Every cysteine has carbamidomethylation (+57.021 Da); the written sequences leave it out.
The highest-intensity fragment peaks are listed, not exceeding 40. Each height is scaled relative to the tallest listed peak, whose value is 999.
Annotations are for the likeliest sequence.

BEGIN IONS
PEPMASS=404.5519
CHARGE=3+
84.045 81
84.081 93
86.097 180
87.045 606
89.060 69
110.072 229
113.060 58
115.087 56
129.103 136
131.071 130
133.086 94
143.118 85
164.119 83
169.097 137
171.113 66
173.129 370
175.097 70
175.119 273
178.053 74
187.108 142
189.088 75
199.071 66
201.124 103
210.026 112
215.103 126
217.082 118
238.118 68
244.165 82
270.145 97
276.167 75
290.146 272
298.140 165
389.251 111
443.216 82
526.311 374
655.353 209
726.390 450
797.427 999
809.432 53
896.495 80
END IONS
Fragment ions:
imm E-18 84.045
imm L/I 86.097
imm H 110.072
internal-VA-28 143.118
internal-VA 171.113
internal-TV-28 173.129
y(1) 175.119
a(2) 187.108
internal-DT-28 189.088
internal-DT-18 199.071
internal-TV 201.124
b(2) 215.103
internal-DT 217.082
y(2) 276.167
b(3)-18 298.140
y(3) 389.251
y(4) 526.311
y(5) 655.353
y(6) 726.390
y(7) 797.427
y(8) 896.495
Peptide call: VDTVAAEHLTR - 0.99
PTMs: none
Elemental formula: C51H86N16O18
Calculated monoisotopic mass: 1210.6306 Da
Mass error: +2.7 ppm
Intensity explained: 65%
Bonds covered: 9 of 10
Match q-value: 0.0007
Protein match: Ephrin type-B receptor 4 (EPHB4, P54760)
Protein's organism: Homo sapiens
Measured neutral mass: 1210.634 Da

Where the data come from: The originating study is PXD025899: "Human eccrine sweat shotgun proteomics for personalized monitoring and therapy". The sample was taken from Homo sapiens. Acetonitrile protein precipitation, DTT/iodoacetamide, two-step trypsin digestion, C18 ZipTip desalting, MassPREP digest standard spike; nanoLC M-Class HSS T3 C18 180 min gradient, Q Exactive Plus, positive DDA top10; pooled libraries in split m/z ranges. The peptides result from digestion with trypsin. The mass spectrometer used for acquisition was Q Exactive Plus. Peaks come from MaxQuant's processed lists, in which most multiply charged fragments are given as 1+.